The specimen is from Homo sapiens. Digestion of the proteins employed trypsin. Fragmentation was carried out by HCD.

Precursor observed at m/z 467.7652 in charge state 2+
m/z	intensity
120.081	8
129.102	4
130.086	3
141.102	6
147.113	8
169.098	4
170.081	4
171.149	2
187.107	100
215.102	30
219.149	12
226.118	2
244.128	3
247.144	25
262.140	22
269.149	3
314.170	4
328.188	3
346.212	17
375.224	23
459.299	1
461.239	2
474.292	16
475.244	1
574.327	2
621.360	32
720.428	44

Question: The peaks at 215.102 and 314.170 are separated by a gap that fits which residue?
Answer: Difference 99.068, in line with valine (V) (residue mass 99.068).

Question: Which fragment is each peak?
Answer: 147.113 is y1; 262.140 is y2; 375.224 is y3; 474.292 is y4; 621.360 is y5; 720.428 is y6; 215.102 is b2; 314.170 is b3; 461.239 is b4; 129.102 is y1-H2O; 130.086 is y1-NH3; 244.128 is y2-H2O; 187.107 is a2; 219.149 is int VF-CO; 247.144 is int VF; 328.188 is int VID; 346.212 is int VVF; 459.299 is int VFVI; 120.081 is imm. F

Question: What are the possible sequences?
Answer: N(+0.98)VVFVIDK (near certain, 99%)

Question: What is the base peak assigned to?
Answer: m/z 187.107 is assigned as a2, that is, the first 2 residues (NV), charge 1+, minus CO.

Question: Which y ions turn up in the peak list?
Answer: y1, y2, y3, y4, y5 and y6.

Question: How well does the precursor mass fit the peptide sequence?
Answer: Compared with the calculated m/z (467.7658), the error amounts to -1.4 ppm.